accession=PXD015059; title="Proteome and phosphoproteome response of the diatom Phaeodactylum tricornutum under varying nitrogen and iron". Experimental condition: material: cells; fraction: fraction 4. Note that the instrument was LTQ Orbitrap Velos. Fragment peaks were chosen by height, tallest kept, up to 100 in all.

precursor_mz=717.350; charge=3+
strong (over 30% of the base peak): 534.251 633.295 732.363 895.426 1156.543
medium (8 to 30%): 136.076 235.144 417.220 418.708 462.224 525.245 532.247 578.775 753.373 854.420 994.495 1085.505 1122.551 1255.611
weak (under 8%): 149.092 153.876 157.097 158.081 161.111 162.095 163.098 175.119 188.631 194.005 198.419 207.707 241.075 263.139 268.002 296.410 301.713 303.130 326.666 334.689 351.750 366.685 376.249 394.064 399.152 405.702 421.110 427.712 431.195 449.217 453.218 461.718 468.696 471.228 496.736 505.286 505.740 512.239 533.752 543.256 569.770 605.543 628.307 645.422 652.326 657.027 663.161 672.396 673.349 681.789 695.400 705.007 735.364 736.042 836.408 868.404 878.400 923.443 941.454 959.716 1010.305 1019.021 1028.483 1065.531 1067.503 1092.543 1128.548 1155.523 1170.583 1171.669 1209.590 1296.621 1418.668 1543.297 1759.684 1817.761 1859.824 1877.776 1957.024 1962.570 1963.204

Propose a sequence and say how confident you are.
[iTRAQ8plex]-AEM[Oxidation]TTSSGAVYVTDNAGR
Assignment confidence: almost certain, 99%

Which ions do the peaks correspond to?
136.076 is immonium Y, 175.119 is y1+, 235.144 is int(VY-CO), 263.139 is int(VY), 303.130 is int(SSGA), 366.685 is y7++, 376.249 is b1+, 417.220 is y4+, 505.286 is b2+, 532.247 is y5+, 633.295 is y6+, 652.326 is b3+, 732.363 is y7+, 735.364 is b4-H2O+, 753.373 is b4+, 836.408 is b5-H2O+, 854.420 is b5+, 878.400 is y8-NH3+, 895.426 is y8+, 923.443 is b6-H2O+, 941.454 is b6+, 994.495 is y9+, 1028.483 is b7+, 1065.531 is y10+, 1067.503 is b8-H2O+, 1085.505 is b8+, 1092.543 is b9-CH4SO+, 1122.551 is y11+, 1128.548 is a9+, 1156.543 is b9+, 1209.590 is y12+, 1255.611 is b10+, 1296.621 is y13+, 1418.668 is b11+